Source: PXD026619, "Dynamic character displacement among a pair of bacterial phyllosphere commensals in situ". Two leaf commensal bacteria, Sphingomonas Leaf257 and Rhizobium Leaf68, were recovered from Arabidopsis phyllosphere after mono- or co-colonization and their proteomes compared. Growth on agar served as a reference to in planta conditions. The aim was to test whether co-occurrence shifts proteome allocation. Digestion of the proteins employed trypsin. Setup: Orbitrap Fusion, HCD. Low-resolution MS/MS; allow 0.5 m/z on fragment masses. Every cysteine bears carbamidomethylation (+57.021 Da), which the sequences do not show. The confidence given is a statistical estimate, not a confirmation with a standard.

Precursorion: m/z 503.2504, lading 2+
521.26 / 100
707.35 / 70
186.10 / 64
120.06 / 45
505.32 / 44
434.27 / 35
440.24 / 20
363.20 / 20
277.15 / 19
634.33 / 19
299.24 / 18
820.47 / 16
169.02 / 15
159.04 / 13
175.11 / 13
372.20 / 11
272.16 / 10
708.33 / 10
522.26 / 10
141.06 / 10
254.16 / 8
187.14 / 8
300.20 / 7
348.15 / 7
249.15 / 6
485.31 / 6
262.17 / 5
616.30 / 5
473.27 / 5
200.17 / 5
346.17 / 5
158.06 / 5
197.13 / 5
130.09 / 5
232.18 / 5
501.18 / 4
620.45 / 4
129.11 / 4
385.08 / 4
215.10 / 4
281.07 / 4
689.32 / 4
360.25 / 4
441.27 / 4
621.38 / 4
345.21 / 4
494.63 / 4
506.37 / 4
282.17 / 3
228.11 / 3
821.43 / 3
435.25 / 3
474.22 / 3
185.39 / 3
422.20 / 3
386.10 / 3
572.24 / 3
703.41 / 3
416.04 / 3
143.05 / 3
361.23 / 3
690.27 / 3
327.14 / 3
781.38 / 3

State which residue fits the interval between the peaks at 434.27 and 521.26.
Gap: 86.99 | Match: serine (S) | Residue mass: 87.03

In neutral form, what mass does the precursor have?
Mass (neutral) 1004.486 Da, computed as (m/z − 1.00728) × 2.

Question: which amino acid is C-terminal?
Arginine, R.

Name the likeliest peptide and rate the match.
ANLWSAMGR
Confidence: 99%

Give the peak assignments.
175.11 = y1 | 232.18 = y2 | 363.20 = y3 | 434.27 = y4 | 521.26 = y5 | 707.35 = y6 | 820.47 = y7 | 186.10 = b2 | 299.24 = b3 | 485.31 = b4 | 572.24 = b5 | 215.10 = y2-NH3 | 346.17 = y3-NH3 | 689.32 = y6-H2O | 169.02 = b2-NH3 | 159.04 = imm W | 435.25 = y4 M+1 | 522.26 = y5 M+1 | 708.33 = y6 M+1 | 821.43 = y7 M+1

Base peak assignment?
m/z 521.26 is assigned as y5, that is, the last 5 residues (SAMGR), charge 1+.